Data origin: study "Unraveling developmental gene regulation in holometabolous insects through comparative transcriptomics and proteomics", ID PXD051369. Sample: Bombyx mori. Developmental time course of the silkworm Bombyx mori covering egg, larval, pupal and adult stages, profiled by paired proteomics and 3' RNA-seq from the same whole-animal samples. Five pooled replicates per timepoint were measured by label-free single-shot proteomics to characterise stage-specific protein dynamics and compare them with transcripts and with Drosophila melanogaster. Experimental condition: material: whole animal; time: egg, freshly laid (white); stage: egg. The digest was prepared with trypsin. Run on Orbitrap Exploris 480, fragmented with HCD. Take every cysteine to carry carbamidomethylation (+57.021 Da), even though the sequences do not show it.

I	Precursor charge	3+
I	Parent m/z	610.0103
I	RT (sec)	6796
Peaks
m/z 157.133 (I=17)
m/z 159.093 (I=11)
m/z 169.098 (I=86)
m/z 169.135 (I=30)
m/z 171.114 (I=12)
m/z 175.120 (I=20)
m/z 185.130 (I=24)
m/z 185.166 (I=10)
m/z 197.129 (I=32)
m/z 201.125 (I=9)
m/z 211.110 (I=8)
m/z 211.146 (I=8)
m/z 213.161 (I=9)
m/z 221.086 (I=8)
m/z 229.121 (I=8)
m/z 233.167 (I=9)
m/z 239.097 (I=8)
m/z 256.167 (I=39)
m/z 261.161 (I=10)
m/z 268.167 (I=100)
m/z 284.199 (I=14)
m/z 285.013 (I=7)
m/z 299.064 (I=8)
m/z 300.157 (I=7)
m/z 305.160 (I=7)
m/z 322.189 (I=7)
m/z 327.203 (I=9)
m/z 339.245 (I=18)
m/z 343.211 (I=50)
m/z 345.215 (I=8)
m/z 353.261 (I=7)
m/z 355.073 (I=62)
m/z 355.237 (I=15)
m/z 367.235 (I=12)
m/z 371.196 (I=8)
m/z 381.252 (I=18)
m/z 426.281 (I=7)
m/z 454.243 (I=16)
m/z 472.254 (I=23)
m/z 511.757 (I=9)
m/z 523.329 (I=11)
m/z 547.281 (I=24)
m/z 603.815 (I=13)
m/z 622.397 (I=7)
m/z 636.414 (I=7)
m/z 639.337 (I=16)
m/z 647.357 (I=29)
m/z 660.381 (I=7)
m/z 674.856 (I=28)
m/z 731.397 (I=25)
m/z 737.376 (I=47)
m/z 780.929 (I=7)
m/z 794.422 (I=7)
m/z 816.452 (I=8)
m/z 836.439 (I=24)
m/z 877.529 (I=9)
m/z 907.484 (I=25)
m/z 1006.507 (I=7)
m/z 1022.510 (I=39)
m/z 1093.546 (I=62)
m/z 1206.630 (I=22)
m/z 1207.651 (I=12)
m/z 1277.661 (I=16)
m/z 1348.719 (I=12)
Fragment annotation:
175.12	y1
343.21	y3
472.25	y4
305.16	y5++
737.38	y6
836.44	y7
907.48	y8
454.24	y8++
1022.51	y9
511.76	y9++
1093.55	y10
547.28	y10++
1206.63	y11
603.82	y11++
1277.66	y12
639.34	y12++
1348.72	y13
674.86	y13++
731.40	y14++
780.93	y15++
816.45	y16++
197.13	b2
268.17	b3
367.24	b4
622.40	b7
169.14	a2
157.13	internal-LA-CO
169.10	internal-PA
171.11	internal-AV
185.13	internal-LA
185.17	internal-VL-CO
213.16	internal-VL
256.17	internal-LAA
284.20	internal-AVL
300.16	internal-LAD
327.20	internal-AALA
355.24	internal-AVLA
371.20	internal-ALAD
381.25	internal-PAVL
523.33	internal-PAVLAA
Rank 1: VPAVLAALADAVQHEPAR, 99%
Calculated monoisotopic mass: 1827.0003 Da; Error: +4.8 ppm; Matched intensity: 77%; Bond coverage: 15 of 17; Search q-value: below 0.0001; Protein match: Hypoxia up-regulated protein 1 (101746297, A0A1L6UW57); Position in protein: 380-397; Protein's organism: Bombyx mori; Observed mass: 1827.009 Da; Order not fixed by the main ion series: V1-P2, P16-A17